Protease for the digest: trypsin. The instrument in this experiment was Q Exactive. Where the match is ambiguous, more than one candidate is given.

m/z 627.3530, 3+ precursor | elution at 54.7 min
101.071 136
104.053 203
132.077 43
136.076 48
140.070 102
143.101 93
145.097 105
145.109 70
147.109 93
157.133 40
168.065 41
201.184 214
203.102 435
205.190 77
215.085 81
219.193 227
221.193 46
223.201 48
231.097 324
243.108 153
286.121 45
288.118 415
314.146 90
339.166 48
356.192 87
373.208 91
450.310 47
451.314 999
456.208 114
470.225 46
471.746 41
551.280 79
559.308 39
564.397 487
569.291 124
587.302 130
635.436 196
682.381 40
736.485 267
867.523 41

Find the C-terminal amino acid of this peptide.
That is lysine (K).

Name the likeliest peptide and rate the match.
TEGLSVLNQAMTAIK[iTRAQ8plex] [0.99]

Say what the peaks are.
y1 451.314
y2 564.397
a2 203.102
b3 288.118
b2 231.097
y4 736.485
imm(M) 104.053
y3 635.436
internal NQ 243.108
imm(Q) 101.071
b6 587.302
b6-H2O 569.291
internal NQA 314.146
internal LNQ 356.192
b5-H2O 470.225
y5 867.523
b7-H2O 682.381
a6 559.308

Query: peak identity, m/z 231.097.
Ion b2 is the peak at m/z 231.097: the first 2 residues (TE), charge 1+.